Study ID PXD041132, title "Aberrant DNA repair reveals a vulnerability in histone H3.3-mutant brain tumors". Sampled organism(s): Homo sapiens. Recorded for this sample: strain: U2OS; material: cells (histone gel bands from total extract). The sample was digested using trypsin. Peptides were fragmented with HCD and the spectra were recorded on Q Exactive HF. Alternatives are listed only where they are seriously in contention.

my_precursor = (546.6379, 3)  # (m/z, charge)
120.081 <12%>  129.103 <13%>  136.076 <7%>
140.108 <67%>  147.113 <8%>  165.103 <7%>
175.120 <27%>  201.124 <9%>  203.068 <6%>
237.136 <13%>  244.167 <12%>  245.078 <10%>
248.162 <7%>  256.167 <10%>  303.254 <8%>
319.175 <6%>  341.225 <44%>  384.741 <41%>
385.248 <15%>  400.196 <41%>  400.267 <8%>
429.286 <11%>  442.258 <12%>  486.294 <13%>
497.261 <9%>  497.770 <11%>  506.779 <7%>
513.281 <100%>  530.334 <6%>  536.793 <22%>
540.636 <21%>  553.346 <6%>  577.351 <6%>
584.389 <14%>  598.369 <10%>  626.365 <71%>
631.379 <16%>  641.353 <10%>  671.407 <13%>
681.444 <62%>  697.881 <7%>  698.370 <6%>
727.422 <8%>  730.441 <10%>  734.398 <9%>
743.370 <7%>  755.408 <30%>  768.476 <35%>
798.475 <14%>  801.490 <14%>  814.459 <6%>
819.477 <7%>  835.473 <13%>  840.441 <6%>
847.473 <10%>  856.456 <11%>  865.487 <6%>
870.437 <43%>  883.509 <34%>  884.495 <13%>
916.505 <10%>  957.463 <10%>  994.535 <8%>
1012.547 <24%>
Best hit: RAGDLLEDSPK(prop)RPK
Confidence: fairly confident, 90%
Also possible: -
Mods: propionylation on K11; Theoretical neutral mass: 1636.8897 Da; Precursor error: +1.3 ppm; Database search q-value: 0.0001; Organism: Homo sapiens; Measured neutral mass: 1636.892 Da
Assigned peaks: 147.11: y1 +K, 244.17: y2 +P, 400.27: y3 +R, 584.39: y4 +K(prop), 681.44: y5 +P, 341.23: y5++, 768.48: y6 +S, 384.74: y6++, 883.51: y7 +D, 442.26: y7++, 1012.55: y8 +E, 506.78: y8++, 400.20: b4, 513.28: b5 +L, 626.37: b6 +L, 755.41: b7 +E, 870.44: b8 +D, 957.46: b9 +S, 697.88: b12++ +PK(prop)R, 129.10: y1-H2O, 865.49: y7-H2O, 994.54: y8-H2O, 497.77: y8-H2O++, 598.37: a6, 540.64: p-H2O+++, 203.07: internal DS, 245.08: internal ED